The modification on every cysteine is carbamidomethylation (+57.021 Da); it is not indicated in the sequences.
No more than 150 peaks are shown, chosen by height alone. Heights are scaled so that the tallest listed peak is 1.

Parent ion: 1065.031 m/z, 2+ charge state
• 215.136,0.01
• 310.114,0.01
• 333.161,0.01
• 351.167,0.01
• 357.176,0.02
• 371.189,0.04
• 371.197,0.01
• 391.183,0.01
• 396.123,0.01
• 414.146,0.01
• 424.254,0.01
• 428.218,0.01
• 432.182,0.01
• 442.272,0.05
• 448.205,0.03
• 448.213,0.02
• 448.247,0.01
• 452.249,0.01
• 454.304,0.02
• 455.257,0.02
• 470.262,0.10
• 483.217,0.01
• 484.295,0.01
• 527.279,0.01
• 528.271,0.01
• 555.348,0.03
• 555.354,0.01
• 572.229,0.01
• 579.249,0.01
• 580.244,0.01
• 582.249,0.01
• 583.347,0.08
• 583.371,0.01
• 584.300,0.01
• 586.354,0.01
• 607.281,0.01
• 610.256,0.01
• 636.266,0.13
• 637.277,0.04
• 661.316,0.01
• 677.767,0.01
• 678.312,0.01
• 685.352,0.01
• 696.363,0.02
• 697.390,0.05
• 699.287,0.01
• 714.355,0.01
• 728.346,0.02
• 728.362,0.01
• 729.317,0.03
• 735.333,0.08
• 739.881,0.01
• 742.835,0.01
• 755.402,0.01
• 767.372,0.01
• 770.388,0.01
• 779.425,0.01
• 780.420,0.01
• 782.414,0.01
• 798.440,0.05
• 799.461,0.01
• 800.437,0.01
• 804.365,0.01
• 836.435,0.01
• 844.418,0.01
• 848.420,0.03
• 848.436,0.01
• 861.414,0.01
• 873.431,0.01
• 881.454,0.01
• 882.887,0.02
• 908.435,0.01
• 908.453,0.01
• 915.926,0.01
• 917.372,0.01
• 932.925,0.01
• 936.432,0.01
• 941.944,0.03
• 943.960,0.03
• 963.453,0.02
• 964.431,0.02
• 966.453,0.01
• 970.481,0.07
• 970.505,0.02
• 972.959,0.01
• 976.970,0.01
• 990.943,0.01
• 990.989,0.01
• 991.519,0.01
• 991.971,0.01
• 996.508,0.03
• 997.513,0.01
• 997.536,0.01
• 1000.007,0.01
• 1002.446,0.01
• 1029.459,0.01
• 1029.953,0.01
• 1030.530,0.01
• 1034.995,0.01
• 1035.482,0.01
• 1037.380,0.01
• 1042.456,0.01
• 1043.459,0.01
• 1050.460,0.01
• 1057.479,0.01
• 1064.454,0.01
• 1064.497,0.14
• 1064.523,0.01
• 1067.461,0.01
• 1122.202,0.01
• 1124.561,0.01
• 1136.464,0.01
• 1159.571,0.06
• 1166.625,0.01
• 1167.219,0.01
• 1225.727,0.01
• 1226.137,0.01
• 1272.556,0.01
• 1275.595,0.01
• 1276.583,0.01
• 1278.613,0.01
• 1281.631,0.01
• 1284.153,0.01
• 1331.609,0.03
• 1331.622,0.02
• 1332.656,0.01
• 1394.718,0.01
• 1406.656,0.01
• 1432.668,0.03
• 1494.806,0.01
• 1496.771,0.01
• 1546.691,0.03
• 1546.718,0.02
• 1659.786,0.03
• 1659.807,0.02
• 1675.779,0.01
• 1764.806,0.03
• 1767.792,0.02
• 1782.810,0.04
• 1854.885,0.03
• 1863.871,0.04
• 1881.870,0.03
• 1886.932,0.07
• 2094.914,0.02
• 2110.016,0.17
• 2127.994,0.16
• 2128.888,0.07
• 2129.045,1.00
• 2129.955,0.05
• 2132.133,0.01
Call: IEAGVINTGDPVDIVGMGDEK
Assignment confidence: 0.99
Other candidates: n/a
Elemental formula: C90H149N23O34S
Calculated mass: 2128.0358 Da
Explained intensity: 50%
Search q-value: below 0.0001
Source protein: Elongation factor Tu (tuf, A0A3M7TJ53)
Protein positions: 232-252
Neutral mass: 2128.047 Da
Peak annotations:
391.183 → y3
448.205 → y4
579.249 → y5
636.266 → y6
735.333 → y7
848.420 → y8
963.453 → y9
1159.571 → y11
1331.609 → y13
1432.668 → y14
1546.718 → y15
1659.786 → y16
908.453 → y18^2
1886.932 → y19
943.960 → y19^2
371.189 → b4
470.262 → b5
583.347 → b6
697.390 → b7
798.440 → b8
970.481 → b10
1166.625 → b12
1281.631 → b13
1394.718 → b14
452.249 → b5-H2O
780.420 → b8-H2O
215.136 → a2
555.354 → a6
2129.045 → p
357.176 → internal EAGV

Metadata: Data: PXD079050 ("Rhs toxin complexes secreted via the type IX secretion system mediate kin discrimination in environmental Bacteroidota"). Origin (species): Chryseobacterium nematophagum. Proteins were digested with trypsin. MS instrument: timsTOF HT.